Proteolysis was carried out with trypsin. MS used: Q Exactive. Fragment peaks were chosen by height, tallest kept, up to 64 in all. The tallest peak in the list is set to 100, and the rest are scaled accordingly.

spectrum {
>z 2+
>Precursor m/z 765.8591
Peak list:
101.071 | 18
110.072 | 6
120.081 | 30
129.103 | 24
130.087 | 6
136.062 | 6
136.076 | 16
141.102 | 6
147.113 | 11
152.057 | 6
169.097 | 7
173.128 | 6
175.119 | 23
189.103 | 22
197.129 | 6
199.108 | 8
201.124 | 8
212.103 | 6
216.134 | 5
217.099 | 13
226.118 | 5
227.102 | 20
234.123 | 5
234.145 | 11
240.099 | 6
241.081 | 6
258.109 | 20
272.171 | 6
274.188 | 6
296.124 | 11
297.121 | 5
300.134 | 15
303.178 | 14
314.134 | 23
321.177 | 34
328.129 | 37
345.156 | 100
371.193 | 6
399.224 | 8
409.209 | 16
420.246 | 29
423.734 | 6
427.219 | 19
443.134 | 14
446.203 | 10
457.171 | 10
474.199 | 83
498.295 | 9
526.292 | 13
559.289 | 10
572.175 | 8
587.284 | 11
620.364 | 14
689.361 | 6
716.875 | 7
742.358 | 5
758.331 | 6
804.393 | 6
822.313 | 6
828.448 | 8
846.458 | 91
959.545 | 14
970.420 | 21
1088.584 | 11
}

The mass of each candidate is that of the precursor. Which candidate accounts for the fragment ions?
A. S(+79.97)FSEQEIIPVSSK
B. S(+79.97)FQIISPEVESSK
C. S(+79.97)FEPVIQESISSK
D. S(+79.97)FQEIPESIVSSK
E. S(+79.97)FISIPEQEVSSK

S(+79.97)FQEIPESIVSSK, labeled D. Count the b and y ions that match: 4 for A, 5 for B, 3 for C, 11 for D and 4 for E.

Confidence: secure
Ions assigned: 147.113: y1; 234.145: y2; 321.177: y3; 420.246: y4; 620.364: y6; 846.458: y8; 423.734: y8^2+; 959.545: y9; 1088.584: y10; 443.134: b3; 572.175: b4; 129.103: y1-H2O; 130.087: y1-NH3; 216.134: y2-H2O; 828.448: y8-H2O; 217.099: b2-H3PO4; 345.156: b3-H3PO4; 474.199: b4-H3PO4; 587.284: b5-H3PO4; 716.875: prec-H3PO4^2+; 173.128: int. SI-CO; 199.108: int. PE-CO; 201.124: int. SI; 227.102: int. PE; 240.099: int. QE-H2O; 258.109: int. QE; 296.124: int. PES-H2O; 314.134: int. PES; 371.193: int. QEI; 427.219: int. IPES; 526.292: int. PESIV; 101.071: immonium Q; 120.081: immonium F